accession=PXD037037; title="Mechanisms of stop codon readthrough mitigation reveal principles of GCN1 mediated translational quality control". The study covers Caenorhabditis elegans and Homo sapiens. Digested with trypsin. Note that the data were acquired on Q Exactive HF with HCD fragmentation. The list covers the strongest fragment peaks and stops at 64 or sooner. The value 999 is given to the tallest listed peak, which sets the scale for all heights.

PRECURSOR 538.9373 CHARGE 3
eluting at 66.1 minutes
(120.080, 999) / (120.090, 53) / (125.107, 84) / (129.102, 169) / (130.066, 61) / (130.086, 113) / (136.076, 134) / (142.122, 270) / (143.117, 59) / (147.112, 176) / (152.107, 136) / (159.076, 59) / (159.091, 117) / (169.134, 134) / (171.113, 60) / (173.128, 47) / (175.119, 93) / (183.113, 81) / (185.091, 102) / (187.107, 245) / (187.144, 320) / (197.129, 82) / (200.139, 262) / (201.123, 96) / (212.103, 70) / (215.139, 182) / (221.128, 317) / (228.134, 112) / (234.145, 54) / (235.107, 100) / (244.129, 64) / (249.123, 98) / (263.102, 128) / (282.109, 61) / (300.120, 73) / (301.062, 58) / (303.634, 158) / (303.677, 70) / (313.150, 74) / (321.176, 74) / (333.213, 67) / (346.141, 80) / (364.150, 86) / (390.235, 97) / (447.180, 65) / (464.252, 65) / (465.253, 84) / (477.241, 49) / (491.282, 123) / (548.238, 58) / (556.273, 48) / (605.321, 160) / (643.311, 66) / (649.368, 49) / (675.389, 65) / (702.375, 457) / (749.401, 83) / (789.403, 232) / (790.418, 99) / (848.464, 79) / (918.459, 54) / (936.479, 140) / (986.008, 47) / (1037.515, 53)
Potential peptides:
1) LTFDTTFSPNTGK[+58.0055]K (prob. 75%)
Peaks accounted for: {"imm F": 120.08, "y1-H2O": 129.10, "y1-NH3": 130.09, "y1": 147.11, "int(TG)": 159.08, "int(SP)": 185.09, "y3-NH3^2": 187.11, "a2": 187.14, "b2-H2O": 197.13, "int(PN)": 212.10, "b2": 215.14, "int(TF-CO)": 221.13, "int(FS)": 235.11, "int(GK[+58.0055])": 244.13, "int(TF)": 249.12, "int(FD)": 263.10, "int(PNT)": 313.15, "y2": 333.21, "int(TFD-H2O)": 346.14, "int(TFD)": 364.15, "y3": 390.24, "b4": 477.24, "y4": 491.28, "int(PNTGK[+58.0055])": 556.27, "y5": 605.32, "y6": 702.38, "y7": 789.40, "y8-H2O": 918.46, "y8": 936.48, "y9": 1037.52}